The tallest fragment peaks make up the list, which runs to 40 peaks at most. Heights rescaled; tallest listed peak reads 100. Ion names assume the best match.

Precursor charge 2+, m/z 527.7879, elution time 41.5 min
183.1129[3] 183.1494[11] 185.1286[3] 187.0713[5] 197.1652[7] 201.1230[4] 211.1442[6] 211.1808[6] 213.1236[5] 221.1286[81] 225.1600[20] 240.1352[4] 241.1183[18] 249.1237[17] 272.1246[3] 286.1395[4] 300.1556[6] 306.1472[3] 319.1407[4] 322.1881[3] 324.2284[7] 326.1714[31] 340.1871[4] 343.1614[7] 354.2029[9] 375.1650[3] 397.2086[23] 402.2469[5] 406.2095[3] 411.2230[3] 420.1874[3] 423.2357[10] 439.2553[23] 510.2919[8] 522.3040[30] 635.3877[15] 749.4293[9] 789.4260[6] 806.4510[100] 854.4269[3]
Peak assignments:
183.1129 → internal VT-H2O
201.1230 → internal VT
221.1286 → a2
249.1237 → b2
306.1472 → b3
319.1407 → internal FGN
322.1881 → y2
406.2095 → y3-NH3
420.1874 → b4
423.2357 → y3
522.3040 → y4
635.3877 → y5
749.4293 → y6
789.4260 → y7-NH3
806.4510 → y7
Top hit: TFGNIVTFR
Reliability: very high
Other candidates: none
Mods: none
Chemical formula: C49H75N13O13
Calculated mass: 1053.5607 Da
Precursor mass error: +0.5 ppm
Matched intensity: 56%
Backbone bonds with an ion: 6 of 8
Precursor neutral mass: 1053.561 Da

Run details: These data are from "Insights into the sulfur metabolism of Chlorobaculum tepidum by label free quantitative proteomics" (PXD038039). Sample species: Chlorobaculum tepidum TLS. The sample: material: extracellular sulfur globules; time: 40 hours post incubation. For digestion, trypsin was used. The spectra were recorded with HCD fragmentation.